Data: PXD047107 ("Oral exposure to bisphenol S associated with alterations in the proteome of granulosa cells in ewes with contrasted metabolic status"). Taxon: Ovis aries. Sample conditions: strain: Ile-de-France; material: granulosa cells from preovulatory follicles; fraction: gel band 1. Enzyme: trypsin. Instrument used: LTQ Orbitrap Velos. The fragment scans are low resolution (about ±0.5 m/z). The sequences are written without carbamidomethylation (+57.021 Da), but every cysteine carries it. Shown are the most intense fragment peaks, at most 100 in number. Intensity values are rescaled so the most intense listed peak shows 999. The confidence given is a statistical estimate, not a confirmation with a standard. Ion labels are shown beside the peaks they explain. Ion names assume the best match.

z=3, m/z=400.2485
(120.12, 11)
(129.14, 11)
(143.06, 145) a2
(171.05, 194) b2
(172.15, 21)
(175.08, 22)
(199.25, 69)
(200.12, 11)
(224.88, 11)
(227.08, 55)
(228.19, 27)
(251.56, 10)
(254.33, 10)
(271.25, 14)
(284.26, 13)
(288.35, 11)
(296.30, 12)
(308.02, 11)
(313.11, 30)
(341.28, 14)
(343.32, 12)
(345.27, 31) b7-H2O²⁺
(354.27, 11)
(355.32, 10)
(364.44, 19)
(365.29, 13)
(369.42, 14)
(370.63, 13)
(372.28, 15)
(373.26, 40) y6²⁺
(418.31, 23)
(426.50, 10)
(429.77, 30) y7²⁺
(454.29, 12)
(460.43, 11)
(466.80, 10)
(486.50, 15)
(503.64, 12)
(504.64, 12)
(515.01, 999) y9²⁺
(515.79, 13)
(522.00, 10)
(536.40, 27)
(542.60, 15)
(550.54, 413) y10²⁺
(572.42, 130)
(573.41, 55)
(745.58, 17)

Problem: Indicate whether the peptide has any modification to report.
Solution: None.

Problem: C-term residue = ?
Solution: It is lysine (K).

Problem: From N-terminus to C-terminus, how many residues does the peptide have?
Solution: Residue count: 11.

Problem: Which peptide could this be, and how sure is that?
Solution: VAGLLPRPTFK
P(correct): 0.99